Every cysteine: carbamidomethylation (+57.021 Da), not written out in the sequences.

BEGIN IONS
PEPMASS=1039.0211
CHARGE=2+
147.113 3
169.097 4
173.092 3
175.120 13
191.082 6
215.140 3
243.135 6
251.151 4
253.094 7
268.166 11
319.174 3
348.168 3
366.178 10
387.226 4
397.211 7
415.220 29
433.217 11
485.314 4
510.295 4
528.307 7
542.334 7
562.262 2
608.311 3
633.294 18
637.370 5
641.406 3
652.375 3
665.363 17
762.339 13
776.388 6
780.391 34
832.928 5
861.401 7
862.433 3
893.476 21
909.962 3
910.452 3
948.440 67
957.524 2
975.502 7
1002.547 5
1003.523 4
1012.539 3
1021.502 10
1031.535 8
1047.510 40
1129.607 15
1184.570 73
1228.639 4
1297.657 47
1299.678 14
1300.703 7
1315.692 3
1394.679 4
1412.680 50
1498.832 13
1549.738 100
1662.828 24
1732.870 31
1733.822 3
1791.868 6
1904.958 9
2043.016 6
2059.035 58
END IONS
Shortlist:
1. ATLEIHDLHVSVEAENGSR	99%
Molecular formula: C87H141N27O32
Calculated mass: 2076.0236 Da
Precursor error: +1.9 ppm
What each peak is:
173.092 → b(2)
175.120 → y(1)
215.140 → int TL
243.135 → int LE
251.151 → int IH
253.094 → int HD
268.166 → b(3)-H2O
319.174 → y(3)
366.178 → int IHD
387.226 → a(4)
397.211 → b(4)-H2O
415.220 → b(4)
433.217 → y(4)
510.295 → b(5)-H2O
528.307 → b(5)
562.262 → y(5)
633.294 → y(6)
637.370 → a(6)
665.363 → b(6)
762.339 → y(7)
780.391 → b(7)
861.401 → y(8)
893.476 → b(8)
948.440 → y(9)
1047.510 → y(10)
1129.607 → b(10)
1184.570 → y(11)
1297.657 → y(12)
1394.679 → y(13)-H2O
1412.680 → y(13)
1549.738 → y(14)
1662.828 → y(15)
1791.868 → y(16)
1904.958 → y(17)

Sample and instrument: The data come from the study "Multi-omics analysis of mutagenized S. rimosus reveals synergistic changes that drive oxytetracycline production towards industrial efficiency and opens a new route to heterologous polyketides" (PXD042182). This sample is of Streptomyces rimosus subsp. rimosus origin. Experimental condition: material: cells. Peptides were generated by digestion with trypsin. Acquired on Q Exactive HF. Where isotope peaks gave a fragment's charge, it was converted to its singly charged m/z.